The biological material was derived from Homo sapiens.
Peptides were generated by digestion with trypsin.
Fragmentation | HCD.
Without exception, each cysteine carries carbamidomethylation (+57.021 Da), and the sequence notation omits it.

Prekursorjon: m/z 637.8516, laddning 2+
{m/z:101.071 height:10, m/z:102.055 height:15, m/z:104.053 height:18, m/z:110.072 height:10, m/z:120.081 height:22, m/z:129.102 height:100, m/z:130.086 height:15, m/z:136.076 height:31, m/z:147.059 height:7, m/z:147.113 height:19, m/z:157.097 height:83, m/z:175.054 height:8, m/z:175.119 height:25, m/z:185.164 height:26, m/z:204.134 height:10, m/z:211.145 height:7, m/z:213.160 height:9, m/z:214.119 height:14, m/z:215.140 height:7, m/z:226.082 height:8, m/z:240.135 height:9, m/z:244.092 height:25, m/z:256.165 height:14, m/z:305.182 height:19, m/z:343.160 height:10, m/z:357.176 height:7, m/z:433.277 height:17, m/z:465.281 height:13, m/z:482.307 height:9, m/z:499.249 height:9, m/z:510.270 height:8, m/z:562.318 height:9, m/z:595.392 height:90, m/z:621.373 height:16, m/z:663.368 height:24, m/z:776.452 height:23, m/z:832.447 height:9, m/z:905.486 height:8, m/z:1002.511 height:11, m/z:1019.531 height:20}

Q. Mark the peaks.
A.
mz,ion
102.055,imm E
129.102,a1
130.086,y1-17
147.113,y1
157.097,b1
204.134,y2
214.119,internal VN
215.140,internal LT
226.082,internal NE-18
244.092,internal NE
256.165,b2
305.182,y3
343.160,internal VNE
357.176,internal NEL
433.277,y4
499.249,b4
510.270,y9^2
562.318,y5
663.368,y6
776.452,y7
905.486,y8
1002.511,y9-17
1019.531,y9

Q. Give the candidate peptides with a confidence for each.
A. (+43.01)-LVNELTEKTGK
How sure: high, 99%

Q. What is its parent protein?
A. Kinectin (KTN1, Q86UP2), residues 458 to 468.

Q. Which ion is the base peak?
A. The m/z 129.102 peak is a1, meaning the first residue (L), charge 1+, minus CO.

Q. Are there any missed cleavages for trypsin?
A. 1: after K8.

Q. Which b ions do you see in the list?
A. b1, b2 and b4.